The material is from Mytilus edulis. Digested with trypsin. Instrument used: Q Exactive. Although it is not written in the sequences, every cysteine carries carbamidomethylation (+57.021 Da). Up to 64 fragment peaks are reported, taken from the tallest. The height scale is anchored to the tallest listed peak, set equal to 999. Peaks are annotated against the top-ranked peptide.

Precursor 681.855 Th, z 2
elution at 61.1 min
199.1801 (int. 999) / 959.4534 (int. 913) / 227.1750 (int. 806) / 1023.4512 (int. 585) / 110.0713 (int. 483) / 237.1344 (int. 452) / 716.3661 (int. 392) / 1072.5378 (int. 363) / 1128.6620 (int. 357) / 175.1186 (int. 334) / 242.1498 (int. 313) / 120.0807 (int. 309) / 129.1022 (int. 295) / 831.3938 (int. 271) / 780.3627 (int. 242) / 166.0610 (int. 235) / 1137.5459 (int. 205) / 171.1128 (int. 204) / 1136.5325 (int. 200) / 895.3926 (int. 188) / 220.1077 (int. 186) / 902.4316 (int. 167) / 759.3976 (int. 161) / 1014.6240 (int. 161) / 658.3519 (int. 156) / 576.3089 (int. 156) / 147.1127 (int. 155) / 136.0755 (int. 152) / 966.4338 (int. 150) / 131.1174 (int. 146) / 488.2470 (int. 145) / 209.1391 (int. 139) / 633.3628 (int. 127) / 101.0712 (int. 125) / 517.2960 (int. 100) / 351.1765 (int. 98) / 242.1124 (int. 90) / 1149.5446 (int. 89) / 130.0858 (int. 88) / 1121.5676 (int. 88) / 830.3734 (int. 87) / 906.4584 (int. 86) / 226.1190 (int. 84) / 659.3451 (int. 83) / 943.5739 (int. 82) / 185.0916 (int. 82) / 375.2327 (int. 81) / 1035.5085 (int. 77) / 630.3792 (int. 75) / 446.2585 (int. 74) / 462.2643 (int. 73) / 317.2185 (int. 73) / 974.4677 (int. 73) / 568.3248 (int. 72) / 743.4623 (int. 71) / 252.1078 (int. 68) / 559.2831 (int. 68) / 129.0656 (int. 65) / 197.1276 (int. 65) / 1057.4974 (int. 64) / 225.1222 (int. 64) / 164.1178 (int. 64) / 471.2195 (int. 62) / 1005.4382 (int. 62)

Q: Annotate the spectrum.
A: y1 +R at 175.1186; y3 +TV at 375.2327; y4 +S at 462.2643; y5 +N at 576.3089; y7 +GM[Oxidation] at 780.3627; y8 +D at 895.3926; y9 +A at 966.4338; y10 +G at 1023.4512; y11 +I at 1136.5325; b2 +LL at 227.1750; y5-NH3 at 559.2831; y6-CH4SO at 659.3451; y7-CH4SO at 716.3661; y8-CH4SO at 831.3938; y9-CH4SO at 902.4316; y10-CH4SO at 959.4534; y10-H2O at 1005.4382; y11-CH4SO at 1072.5378; a2 at 199.1801; int. IGA at 242.1498; y11 13C at 1137.5459

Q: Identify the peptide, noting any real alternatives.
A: LLIGADGM[Oxidation]NSTVR
Probability: 99%

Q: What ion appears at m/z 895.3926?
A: Ion: y8. m/z: 895.3926. Corresponds to the last 8 residues (DGMNSTVR), charge 1+.